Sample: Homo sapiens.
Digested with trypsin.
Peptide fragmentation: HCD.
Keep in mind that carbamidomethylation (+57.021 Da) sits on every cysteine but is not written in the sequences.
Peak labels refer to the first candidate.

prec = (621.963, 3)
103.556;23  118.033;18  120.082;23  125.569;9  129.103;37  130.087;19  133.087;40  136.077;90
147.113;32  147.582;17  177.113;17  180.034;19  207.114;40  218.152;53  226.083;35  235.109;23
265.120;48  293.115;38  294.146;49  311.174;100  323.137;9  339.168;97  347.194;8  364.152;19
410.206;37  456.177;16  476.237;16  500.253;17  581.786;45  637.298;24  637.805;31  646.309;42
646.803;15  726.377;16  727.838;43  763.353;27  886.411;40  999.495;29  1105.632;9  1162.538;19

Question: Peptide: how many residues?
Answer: It has 15 residues.

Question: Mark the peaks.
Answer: 147.113 -> y(1), 218.152 -> y(2), 347.194 -> y(3), 476.237 -> y(4), 726.377 -> y(6), 886.411 -> y(7), 999.495 -> y(8), 500.253 -> y(8)^2+, 581.786 -> y(9)^2+, 646.309 -> y(10)^2+, 727.838 -> y(11)^2+, 763.353 -> y(12)^2+, 226.083 -> b(2), 339.168 -> b(3), 410.206 -> b(4), 129.103 -> y(1)-18, 130.087 -> y(1)-17, 637.298 -> y(10)-18^2+, 311.174 -> a(3), 207.114 -> int(AY-28), 235.109 -> int(AY), 265.120 -> int(YE-28), 293.115 -> int(YE), 364.152 -> int(AYE), 456.177 -> int(YEY), 136.077 -> immonium Y, 637.805 -> y(10)-18^2+ M+1

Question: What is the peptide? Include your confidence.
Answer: {"[-17.0265]-QNIAYEYLCHLEEAK": "99%"}

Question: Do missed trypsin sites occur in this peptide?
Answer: Missed cleavages: none.